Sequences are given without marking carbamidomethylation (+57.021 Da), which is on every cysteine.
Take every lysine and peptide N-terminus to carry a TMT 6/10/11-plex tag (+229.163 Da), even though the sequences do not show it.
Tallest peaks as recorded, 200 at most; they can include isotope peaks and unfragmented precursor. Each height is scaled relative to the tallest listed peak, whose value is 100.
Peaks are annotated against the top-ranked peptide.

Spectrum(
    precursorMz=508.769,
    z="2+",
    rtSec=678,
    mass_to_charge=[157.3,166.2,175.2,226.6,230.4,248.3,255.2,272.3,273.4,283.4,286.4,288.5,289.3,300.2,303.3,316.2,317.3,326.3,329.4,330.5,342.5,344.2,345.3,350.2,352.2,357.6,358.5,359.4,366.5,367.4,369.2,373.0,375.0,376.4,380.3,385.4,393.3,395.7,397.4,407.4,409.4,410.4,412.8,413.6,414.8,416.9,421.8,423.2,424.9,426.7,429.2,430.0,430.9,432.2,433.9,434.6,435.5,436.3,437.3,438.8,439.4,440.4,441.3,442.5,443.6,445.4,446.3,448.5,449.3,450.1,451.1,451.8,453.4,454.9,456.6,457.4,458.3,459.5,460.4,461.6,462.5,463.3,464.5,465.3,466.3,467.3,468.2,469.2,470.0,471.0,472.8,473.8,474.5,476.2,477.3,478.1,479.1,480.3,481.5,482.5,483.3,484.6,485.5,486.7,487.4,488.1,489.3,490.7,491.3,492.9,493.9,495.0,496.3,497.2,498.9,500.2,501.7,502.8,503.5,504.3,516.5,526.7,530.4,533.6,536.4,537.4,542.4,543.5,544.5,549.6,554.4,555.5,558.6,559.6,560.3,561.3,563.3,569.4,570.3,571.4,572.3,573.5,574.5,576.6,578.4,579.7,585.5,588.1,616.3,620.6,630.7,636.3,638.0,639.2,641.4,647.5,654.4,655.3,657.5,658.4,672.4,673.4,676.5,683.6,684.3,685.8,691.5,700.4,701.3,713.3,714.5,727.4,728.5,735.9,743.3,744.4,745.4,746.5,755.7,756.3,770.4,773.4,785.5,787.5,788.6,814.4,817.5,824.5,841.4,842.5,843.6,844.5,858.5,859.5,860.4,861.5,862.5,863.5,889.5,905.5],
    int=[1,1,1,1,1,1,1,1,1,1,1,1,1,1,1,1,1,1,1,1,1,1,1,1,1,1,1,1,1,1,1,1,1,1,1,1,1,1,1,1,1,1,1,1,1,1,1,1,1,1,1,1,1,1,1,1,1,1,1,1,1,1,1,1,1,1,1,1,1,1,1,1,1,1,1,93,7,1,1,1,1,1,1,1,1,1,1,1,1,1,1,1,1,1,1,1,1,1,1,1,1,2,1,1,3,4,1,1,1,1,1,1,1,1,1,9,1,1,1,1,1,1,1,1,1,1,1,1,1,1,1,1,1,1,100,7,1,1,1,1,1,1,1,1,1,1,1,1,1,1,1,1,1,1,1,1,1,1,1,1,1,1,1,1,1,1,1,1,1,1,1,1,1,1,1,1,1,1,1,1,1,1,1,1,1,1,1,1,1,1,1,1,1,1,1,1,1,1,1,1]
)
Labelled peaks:
457.4: y4
458.3: y4+i
560.3: b3
561.3: b3+i
Peptide candidates:
1. SQDPGQR	90%
Calculated monoisotopic mass: 1015.5250 Da
Taxon: Homo sapiens
Observed mass: 1015.523 Da

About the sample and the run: Sample species: Homo sapiens. enzyme=trypsin. Instrument: Orbitrap Fusion Lumos, CID. Fragment tolerance: 0.5 m/z.